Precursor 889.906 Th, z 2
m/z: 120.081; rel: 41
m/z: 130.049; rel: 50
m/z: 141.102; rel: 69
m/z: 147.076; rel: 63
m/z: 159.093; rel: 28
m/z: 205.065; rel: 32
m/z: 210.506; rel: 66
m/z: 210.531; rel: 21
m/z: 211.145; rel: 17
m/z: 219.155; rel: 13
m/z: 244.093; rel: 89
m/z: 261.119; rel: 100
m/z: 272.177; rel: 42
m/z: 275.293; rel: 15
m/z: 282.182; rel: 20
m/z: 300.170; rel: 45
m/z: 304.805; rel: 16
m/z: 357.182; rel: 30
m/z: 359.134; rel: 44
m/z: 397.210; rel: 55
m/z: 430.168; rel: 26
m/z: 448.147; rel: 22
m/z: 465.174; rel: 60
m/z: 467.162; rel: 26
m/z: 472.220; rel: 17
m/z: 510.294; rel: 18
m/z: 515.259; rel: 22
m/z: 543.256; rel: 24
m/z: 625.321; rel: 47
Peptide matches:
- LWGDAPLADLDFGM[Oxidation]NQ	0.90
Modifications: oxidation on M14 | Monoisotopic mass: 1777.7981 Da | Bond coverage: 6 of 15 | Source protein: Ribosomal silencing factor RsfS (rsfS, P54457) | Position in protein: 103-118 | Organism: Bacillus subtilis | Precursor neutral mass: 1777.797 Da
Peak annotations: 147.076 y1 +Q | 261.119 y2 +N | 465.174 y4 +GM[Oxidation] | 300.170 b2 +LW | 472.220 b4 +GD | 543.256 b5 +A | 130.049 y1-17 | 244.093 y2-17 | 448.147 y4-17 | 272.177 a2 | 515.259 a5 | 205.065 internal-GM[Oxidation] | 211.145 internal-PL | 282.182 internal-APL | 359.134 internal-WGD | 397.210 internal-DAPL | 467.162 internal-DFGM[Oxidation] | 510.294 internal-PLADL | 625.321 internal-PLADLD | 120.081 F immonium | 159.093 W immonium

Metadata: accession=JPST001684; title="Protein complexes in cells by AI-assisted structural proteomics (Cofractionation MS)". Organism: Bacillus subtilis subsp. subtilis str. 168. Conditions of this sample: strain: 168. Peptides were produced with trypsin as the protease. The mass spectrometer was Q Exactive.